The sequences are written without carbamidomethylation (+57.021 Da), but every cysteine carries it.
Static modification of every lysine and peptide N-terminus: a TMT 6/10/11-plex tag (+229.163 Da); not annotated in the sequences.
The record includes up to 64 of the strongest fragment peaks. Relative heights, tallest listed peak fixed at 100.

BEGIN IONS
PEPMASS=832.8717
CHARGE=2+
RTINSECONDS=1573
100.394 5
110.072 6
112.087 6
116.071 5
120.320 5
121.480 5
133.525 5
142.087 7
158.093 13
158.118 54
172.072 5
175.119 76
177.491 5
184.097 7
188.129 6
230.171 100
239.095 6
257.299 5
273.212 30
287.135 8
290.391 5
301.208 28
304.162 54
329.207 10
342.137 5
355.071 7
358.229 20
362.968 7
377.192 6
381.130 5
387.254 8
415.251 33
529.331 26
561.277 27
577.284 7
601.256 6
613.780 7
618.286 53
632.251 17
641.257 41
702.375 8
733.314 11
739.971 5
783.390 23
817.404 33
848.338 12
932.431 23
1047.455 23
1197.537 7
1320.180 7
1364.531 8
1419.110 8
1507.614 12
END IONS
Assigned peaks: y1 +R = 175.119, y2 +E = 304.162, y5 +NAE = 618.286, y6 +D = 733.314, y7 +D = 848.338, y12 = 1364.531, b1 +A = 301.208, b2 +G = 358.229, b3 +G = 415.251, b5 +PW[Trp->Kynurenin] = 702.375, b6 +D = 817.404, b7 +D = 932.431, b8 +D = 1047.455, y1-NH3 = 158.093, y2-NH3 = 287.135, y5-NH3 = 601.256, a1 = 273.212, a3 = 387.254, imm. R-NH3 = 112.087, whole tag = 230.171
Best match: AGGPW[Trp->Kynurenin]DDDNAEER
Conf.: probable, 85%
Theoretical neutral mass: 1663.7277 Da
Mass error: +0.7 ppm
Matched intensity: 61%
Bonds covered: 9 of 12
Protein's organism: Mus musculus
Neutral mass: 1663.729 Da
Order not fixed by the main ion series: P4-W5, N9-E11

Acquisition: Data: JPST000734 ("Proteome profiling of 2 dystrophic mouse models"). Sample origin: Mus musculus. Digestion protease: trypsin. Instrument and fragmentation method: Q Exactive, HCD.